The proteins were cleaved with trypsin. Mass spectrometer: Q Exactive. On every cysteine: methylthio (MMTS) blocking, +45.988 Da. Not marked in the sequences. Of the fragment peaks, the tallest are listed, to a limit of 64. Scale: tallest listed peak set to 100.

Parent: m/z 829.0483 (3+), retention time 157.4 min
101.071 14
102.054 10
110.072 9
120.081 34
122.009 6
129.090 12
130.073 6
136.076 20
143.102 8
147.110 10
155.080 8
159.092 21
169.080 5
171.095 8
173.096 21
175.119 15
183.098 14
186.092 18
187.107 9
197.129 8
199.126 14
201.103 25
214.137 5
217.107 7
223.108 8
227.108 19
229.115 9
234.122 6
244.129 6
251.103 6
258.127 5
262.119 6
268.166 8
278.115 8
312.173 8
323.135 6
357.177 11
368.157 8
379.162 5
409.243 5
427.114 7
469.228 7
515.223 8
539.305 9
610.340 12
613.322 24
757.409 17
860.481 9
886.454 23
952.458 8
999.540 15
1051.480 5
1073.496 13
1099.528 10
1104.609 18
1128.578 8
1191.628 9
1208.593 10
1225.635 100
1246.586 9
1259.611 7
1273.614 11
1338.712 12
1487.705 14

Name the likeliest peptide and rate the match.
EAANFSTNYCLPELEFALNHR
Est. probability: 99%
Runners-up: none

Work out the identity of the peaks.
1225.64 -> y10 | 120.08 -> F immonium | 613.32 -> y10++ | 886.45 -> y7 | 136.08 -> Y immonium | 757.41 -> y6 | 175.12 -> y1 | 999.54 -> y8 | 1487.71 -> y12 | 1338.71 -> y11 | 610.34 -> y5 | 1208.59 -> y10-NH3 | 102.05 -> a1 | 539.31 -> y4 | 110.07 -> H immonium | 515.22 -> b5-H2O | 368.16 -> b4-H2O | 1128.58 -> y9 | 278.12 -> int(NY) | 312.17 -> y2 | 469.23 -> int(PELE) | 234.12 -> int(NF-CO) | 244.13 -> a3 | 262.12 -> int(NF) | 379.16 -> int(TNY)

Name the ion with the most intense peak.
Ion: y10. m/z: 1225.635. Corresponds to the last 10 residues (PELEFALNHR), charge 1+.